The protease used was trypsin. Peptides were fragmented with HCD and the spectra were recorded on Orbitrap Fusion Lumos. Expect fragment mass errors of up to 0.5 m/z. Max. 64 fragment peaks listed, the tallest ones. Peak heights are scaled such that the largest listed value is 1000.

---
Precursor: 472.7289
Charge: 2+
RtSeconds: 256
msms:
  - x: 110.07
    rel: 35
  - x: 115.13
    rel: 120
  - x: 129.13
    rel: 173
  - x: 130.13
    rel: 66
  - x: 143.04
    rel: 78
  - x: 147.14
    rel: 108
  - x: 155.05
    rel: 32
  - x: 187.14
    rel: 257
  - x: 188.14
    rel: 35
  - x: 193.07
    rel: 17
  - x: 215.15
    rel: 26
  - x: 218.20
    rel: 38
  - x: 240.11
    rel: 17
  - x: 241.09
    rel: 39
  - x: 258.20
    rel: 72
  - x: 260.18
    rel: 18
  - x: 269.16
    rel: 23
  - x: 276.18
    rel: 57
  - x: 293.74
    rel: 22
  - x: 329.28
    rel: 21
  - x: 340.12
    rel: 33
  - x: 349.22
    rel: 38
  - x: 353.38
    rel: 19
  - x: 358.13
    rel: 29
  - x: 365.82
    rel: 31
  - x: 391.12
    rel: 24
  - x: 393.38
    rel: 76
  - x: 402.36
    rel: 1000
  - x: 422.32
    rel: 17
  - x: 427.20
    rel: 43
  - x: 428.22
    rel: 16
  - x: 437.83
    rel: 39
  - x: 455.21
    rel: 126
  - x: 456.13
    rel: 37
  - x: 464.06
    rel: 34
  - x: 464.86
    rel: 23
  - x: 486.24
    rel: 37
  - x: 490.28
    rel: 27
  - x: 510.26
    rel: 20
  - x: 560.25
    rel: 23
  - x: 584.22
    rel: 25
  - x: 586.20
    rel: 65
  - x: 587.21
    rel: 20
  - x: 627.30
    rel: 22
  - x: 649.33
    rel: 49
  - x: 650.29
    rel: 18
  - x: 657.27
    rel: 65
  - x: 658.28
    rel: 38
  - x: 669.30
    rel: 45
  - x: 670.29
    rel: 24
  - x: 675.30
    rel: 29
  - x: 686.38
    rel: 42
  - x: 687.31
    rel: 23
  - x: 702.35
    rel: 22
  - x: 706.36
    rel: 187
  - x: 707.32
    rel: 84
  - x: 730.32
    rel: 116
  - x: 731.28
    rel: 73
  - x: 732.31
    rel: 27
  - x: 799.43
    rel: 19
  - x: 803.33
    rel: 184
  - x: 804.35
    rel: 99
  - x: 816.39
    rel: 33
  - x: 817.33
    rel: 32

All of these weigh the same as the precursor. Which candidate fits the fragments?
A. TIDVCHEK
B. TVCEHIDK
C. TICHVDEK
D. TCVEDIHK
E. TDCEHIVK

Result: C, TICHVDEK. Ion matches (b and y): 8 for A, 2 for B, 11 for C, 2 for D and 4 for E.

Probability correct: 0.99
Labelled peaks: y1+ (147.14), y2+ (276.18), y3+ (391.12), y4+ (490.28), y5+ (627.30), y6+ (730.32), b2+ (215.15), b4+ (455.21), b6+ (669.30), y1-H2O+ (129.13), y2-H2O+ (258.20), a2+ (187.14), a4+ (427.20), imm(H) (110.07), b4+ 13C (456.13), b6+ 13C (670.29)